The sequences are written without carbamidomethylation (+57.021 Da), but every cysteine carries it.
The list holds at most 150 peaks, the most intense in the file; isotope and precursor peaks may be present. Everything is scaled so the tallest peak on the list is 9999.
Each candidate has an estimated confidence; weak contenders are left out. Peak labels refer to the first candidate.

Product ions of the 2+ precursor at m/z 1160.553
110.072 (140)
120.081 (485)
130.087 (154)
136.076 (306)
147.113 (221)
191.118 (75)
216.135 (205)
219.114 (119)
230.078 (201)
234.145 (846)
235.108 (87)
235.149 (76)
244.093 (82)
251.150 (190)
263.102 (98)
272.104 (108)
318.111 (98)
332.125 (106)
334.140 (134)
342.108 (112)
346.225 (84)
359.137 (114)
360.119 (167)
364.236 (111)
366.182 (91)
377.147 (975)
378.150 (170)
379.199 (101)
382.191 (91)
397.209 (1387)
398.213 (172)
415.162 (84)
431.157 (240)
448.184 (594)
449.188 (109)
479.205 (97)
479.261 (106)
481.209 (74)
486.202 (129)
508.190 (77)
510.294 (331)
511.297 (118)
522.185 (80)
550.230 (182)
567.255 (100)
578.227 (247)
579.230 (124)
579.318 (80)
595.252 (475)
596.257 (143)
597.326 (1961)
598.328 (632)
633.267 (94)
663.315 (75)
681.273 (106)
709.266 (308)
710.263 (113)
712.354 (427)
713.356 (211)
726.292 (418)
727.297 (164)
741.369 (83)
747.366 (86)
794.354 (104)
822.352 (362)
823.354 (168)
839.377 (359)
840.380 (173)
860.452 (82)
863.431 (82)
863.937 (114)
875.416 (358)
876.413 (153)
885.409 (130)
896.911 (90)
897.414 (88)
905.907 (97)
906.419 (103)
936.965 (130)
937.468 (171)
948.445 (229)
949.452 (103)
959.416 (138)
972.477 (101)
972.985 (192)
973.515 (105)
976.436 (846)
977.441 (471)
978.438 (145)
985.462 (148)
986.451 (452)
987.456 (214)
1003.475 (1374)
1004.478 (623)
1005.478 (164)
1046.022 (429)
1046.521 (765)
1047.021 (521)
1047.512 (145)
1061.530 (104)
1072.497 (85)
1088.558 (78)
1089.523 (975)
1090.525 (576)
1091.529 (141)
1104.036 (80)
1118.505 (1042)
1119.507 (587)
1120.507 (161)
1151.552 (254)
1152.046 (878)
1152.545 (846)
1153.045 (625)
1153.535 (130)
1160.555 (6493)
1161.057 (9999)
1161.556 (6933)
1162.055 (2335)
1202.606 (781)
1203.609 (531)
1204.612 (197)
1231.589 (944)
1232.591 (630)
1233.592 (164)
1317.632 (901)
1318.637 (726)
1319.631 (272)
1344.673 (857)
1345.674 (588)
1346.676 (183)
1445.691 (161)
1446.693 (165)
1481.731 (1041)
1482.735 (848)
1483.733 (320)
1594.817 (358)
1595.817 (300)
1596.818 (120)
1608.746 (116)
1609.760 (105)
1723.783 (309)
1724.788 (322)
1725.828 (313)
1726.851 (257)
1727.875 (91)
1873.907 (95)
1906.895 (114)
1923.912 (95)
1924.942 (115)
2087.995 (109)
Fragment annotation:
mz,ion
147.113,y1
234.145,y2
397.209,y3
510.294,y4
597.326,y5
712.354,y6
875.416,y7
1003.475,y8
1118.505,y9
1231.589,y10
1344.673,y11
1481.731,y12
741.369,y12^2+
1594.817,y13
863.431,y14^2+
936.965,y15^2+
972.477,y16^2+
1046.022,y17^2+
230.078,b2
377.147,b3
448.184,b4
595.252,b5
726.292,b6
839.377,b7
976.436,b8
1089.523,b9
1202.606,b10
1317.632,b11
1445.691,b12
1608.746,b13
1723.783,b14
905.907,b15^2+
1923.912,b16
130.087,y1-17
216.135,y2-18
379.199,y3-18
579.318,y5-18
985.462,y8-18
986.451,y8-17
359.137,b3-18
360.119,b3-17
431.157,b4-17
578.227,b5-17
709.266,b6-17
822.352,b7-17
959.416,b8-17
1072.497,b9-17
896.911,b15-18^2+
567.255,a5
948.445,a8
1061.530,a9
1151.552,precursor-18^2+
1152.046,precursor-17^2+
1160.555,precursor^2+
191.118,int(FA-28)
219.114,int(FA)
235.108,int(DF-28)
244.093,int(DQ)
251.150,int(LH)
263.102,int(DF)
334.140,int(DFA)
364.236,int(LHL)
366.182,int(FAF)
382.191,int(MLH)
479.261,int(HLID)
481.209,int(DFAF)
522.185,int(DQYD)
110.072,imm. H
120.081,imm. F
136.076,imm. Y
235.149,y2 M+1
378.150,b3 M+1
398.213,y3 M+1
449.188,b4 M+1
511.297,y4 M+1
579.230,b5-17 M+1
596.257,b5 M+1
598.328,y5 M+1
710.263,b6-17 M+1
713.356,y6 M+1
727.297,b6 M+1
823.354,b7-17 M+1
840.380,b7 M+1
863.937,y14^2+ M+1
876.413,y7 M+1
897.414,b15-18^2+ M+1
937.468,y15^2+ M+1
949.452,a8 M+1
972.985,y16^2+ M+1
977.441,b8 M+1
978.438,b8 M+2
987.456,y8-17 M+1
1004.478,y8 M+1
1005.478,y8 M+2
1046.521,y17^2+ M+1
1047.021,y17^2+ M+2
1090.525,b9 M+1
1091.529,b9 M+2
1119.507,y9 M+1
1120.507,y9 M+2
1152.545,precursor-17^2+ M+1
1153.045,precursor-17^2+ M+2
1161.057,precursor^2+ M+1
1161.556,precursor^2+ M+2
1162.055,precursor^2+ M+3
1203.609,b10 M+1
1204.612,b10 M+2
1232.591,y10 M+1
1233.592,y10 M+2
1318.637,b11 M+1
1319.631,b11 M+2
1345.674,y11 M+1
1346.676,y11 M+2
1446.693,b12 M+1
1482.735,y12 M+1
1483.733,y12 M+2
1595.817,y13 M+1
1596.818,y13 M+2
1609.760,b13 M+1
1724.788,b14 M+1
Sequence: NDFAFMLHLIDQYDSLYSK
How sure: 99%
Calculated mass: 2319.0882 Da
Matched intensity: 95%
Cleavages seen: 17 of 18
Protein match: Volume-regulated anion channel subunit LRRC8E (LRRC8E, Q6NSJ5)
Position in protein: 361-379
Taxon: Homo sapiens
Order not shown by the fragments: N1-D2

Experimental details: The specimen is from Homo sapiens. Digestion was done with trypsin. Peptides were fragmented with HCD.